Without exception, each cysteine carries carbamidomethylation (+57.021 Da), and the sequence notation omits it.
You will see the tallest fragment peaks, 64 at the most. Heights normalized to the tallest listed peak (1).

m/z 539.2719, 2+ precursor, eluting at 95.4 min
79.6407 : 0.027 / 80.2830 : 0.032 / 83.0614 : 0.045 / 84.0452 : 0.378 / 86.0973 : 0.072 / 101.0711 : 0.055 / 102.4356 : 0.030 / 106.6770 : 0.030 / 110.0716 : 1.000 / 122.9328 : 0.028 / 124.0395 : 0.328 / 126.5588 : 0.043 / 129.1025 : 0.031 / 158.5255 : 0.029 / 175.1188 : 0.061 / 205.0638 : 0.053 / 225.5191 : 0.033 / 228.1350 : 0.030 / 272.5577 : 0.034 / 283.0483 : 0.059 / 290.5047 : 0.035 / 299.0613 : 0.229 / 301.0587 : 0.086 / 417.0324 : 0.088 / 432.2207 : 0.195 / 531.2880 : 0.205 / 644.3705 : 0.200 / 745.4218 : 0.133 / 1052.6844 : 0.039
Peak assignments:
175.1188: y1
432.2207: y3
531.2880: y4
644.3705: y5
745.4218: y6
205.0638: b2
84.0452: Imm-E-H2O
86.0973: Imm-L/I
101.0711: Imm-Q
Candidates:
1. GM[Oxidation]QTIVQER | 0.99
Formula: C43H76N14O16S
Theoretical neutral mass: 1076.5284 Da
Error: +0.7 ppm
Share of listed intensity explained: 37%
Backbone bonds with an ion: 6 of 8
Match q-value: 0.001
From protein: Arginase (rocF, A0AAE7TRY7)
Position in protein: 38-46
Residues the ladder does not order: G1-M2, Q7-E8

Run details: Sample conditions: organism: Helicobacter pylori. The digestion used trypsin.